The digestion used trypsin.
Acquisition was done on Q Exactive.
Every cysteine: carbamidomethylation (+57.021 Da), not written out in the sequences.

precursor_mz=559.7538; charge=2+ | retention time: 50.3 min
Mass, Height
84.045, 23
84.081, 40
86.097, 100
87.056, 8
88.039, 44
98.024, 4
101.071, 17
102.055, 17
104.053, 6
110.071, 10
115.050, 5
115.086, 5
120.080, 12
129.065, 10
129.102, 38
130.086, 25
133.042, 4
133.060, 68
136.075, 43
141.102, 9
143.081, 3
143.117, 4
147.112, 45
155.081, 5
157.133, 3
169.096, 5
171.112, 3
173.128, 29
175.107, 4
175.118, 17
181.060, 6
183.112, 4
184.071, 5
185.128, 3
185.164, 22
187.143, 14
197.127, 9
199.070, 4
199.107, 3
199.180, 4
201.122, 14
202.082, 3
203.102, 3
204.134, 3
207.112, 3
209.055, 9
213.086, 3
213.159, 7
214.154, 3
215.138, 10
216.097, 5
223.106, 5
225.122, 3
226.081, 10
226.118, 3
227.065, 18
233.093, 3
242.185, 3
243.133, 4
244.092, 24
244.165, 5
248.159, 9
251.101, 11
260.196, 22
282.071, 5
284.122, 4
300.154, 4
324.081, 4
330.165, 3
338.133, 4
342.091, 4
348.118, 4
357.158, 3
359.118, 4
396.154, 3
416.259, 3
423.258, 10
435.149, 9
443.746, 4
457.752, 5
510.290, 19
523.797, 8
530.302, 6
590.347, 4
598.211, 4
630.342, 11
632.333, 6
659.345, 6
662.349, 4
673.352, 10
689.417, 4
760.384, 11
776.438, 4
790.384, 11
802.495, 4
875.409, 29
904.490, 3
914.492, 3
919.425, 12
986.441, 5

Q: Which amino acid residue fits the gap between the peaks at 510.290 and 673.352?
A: That is a gap of 163.062, so it matches tyrosine (Y) (residue mass 163.063).

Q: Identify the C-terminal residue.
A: Lysine, i.e. K.

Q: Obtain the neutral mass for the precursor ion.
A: The calculation (m/z − 1.00728) × 2 returns 1117.493 Da.

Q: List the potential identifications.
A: DQDSYSYLK
Confidence in the match: high, 99%
Alternatives: none

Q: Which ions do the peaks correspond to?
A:
immonium L/I 86.097
y_1 147.112
a_1 88.039
immonium Y 136.075
immonium K-NH3 84.081
y_1-H2O 129.102
y_7 875.409
y_1-NH3 130.086
b_2 244.092
immonium Q-NH3 84.045
y_2 260.196
y_4 510.290
b_2-NH3 227.065
immonium Q 101.071
y_6 760.384
y_5 673.352
y_3 423.258
b_2-H2O 226.081
a_2 216.097
y_8-NH3 986.441
b_3-NH3 342.091
b_3 359.118
int(SYS) 338.133
y_2-H2O 242.185

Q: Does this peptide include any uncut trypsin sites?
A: There are none.

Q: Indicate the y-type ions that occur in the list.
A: y1, y2, y3, y4, y5, y6 and y7.

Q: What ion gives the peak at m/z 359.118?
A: m/z 359.118 corresponds to b_3, i.e. the first 3 residues (DQD), charge 1+.

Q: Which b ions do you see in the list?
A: b2 and b3.